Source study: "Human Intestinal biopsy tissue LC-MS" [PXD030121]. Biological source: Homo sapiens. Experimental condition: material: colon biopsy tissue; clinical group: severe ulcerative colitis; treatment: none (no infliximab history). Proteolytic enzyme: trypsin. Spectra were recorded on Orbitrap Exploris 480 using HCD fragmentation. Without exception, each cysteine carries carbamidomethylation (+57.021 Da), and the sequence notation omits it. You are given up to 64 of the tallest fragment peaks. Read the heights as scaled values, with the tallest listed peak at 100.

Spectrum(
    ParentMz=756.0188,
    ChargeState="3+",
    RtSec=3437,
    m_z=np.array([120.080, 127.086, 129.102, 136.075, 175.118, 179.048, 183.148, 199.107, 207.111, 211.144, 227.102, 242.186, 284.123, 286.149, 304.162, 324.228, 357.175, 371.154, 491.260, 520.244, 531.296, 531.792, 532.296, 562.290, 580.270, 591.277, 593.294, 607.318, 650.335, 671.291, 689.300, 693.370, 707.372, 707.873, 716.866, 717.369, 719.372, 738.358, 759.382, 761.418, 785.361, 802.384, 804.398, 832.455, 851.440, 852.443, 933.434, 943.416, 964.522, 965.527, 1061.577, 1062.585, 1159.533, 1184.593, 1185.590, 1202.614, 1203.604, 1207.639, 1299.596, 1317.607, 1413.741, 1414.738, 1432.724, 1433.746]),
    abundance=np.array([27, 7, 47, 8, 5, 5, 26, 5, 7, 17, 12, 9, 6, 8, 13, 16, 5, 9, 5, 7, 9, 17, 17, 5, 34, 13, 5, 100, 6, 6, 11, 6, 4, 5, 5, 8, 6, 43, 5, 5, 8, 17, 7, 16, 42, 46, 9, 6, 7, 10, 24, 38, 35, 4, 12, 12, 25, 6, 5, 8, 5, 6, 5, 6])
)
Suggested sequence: NK[+43.0058]MASNIFGTPEENQASWAK
Confidence: 35%
Measured neutral mass: 2265.035 Da
Peak labels: y1-H2O 129.102, y10 1159.533, y10++ 580.270, imm. F 120.080, b7 802.384, b6 689.300, y8 933.434, b2 286.149, y12 1317.607, b7-NH3 785.361, y7 804.398, b6-H2O 671.291, y12-H2O 1299.596, y4 491.260, y5 562.290